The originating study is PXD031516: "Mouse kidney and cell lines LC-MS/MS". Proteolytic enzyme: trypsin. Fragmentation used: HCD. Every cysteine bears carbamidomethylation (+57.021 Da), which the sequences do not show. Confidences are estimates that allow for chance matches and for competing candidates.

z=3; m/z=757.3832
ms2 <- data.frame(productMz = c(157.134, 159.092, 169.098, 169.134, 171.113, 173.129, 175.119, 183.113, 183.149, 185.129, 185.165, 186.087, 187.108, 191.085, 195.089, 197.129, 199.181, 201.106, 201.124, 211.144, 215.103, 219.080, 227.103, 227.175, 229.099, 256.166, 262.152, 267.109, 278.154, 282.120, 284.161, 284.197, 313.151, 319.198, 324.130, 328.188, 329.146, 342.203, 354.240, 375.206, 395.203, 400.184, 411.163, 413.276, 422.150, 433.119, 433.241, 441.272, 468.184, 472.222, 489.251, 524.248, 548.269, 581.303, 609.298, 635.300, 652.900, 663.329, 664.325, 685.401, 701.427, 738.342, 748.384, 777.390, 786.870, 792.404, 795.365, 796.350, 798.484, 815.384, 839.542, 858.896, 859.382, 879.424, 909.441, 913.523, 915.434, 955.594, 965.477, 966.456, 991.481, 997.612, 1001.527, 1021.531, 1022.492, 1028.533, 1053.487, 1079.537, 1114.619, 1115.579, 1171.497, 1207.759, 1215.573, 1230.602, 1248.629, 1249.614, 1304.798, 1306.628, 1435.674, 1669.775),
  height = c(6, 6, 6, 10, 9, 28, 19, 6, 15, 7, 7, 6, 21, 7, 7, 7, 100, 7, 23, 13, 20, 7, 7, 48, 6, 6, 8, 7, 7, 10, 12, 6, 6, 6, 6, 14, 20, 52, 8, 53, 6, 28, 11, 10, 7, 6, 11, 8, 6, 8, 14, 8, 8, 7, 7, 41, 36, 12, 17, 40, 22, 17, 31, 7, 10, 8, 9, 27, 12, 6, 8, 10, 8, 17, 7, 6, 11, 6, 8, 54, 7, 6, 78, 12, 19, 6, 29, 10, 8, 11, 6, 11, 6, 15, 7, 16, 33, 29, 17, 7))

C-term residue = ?
K (lysine).

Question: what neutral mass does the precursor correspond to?
M = (m/z − 1.00728) × 3 = 2269.128 Da.

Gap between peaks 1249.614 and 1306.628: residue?
The observed gap, 57.014, agrees with the residue mass of glycine (G), 57.021.

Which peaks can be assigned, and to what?
y2 +MK: 278.154
y3 +P: 375.206
y4 +N: 489.251
y6 +CF: 796.350
y7 +L: 909.441
y8 +G: 966.456
y9 +S: 1053.487
y11 +PV: 1249.614
y12 +G: 1306.628
y13 +E: 1435.674
y14(2+) +H: 786.870
y15(2+) +G: 815.384
y16(2+) +S: 858.896
y17(2+) +L: 915.434
y19(2+) +DV: 1022.492
b2 +LL: 227.175
b3 +D: 342.203
b4 +V: 441.272
b10: 1021.531
y4-NH3: 472.222
a2: 199.181
a4: 413.276
SGH internal: 282.120
PVS internal: 284.161
GHE internal: 324.130
LDV internal: 328.188
LSGH internal: 395.203
SGHE internal: 411.163
CFN internal: 422.150

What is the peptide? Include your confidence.
LLDVLSGHEGPVSGLCFNPMK
Posterior probability: 0.99